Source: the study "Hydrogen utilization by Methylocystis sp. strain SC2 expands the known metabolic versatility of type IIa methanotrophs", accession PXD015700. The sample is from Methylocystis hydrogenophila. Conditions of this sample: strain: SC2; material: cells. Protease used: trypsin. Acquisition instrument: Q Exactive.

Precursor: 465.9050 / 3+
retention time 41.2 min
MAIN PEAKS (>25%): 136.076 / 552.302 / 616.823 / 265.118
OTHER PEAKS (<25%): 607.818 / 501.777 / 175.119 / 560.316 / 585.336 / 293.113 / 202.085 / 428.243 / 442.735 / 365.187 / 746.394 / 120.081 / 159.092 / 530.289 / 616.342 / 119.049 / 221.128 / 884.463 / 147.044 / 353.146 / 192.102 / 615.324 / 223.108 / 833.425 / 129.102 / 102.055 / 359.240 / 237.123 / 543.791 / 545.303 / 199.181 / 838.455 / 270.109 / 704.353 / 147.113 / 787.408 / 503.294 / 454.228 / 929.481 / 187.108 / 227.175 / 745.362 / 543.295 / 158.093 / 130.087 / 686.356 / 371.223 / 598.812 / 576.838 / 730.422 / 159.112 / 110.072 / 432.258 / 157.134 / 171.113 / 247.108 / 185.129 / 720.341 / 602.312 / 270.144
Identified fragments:
immonium Y	136.076
y9++	552.302
y10++	616.823
a2	265.118
y10-H2O++	607.818
y8++	501.777
y1	175.119
y5	585.336
b2	293.113
y7++	428.243
immonium F	120.081
immonium E	102.055
y3	359.240
y9-NH3++	543.791
y7-NH3	838.455
y9-H2O++	543.295
y1-NH3	158.093
y6++	371.223
internal-AL-CO	157.134
internal-AL	185.129
Peptide call: YETFNRPEALR
Confidence: near certain
Elemental formula: C62H94N18O19; Calculated mass: 1394.6943 Da; Explained intensity: 69%; Bonds covered: 8 of 10; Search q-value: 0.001; Protein: Glutathione S-transferase family protein (EHO51_08320, A0A3G8M7D8); Neutral mass: 1394.693 Da; Order not fixed by the main ion series: P7-E8, A9-L10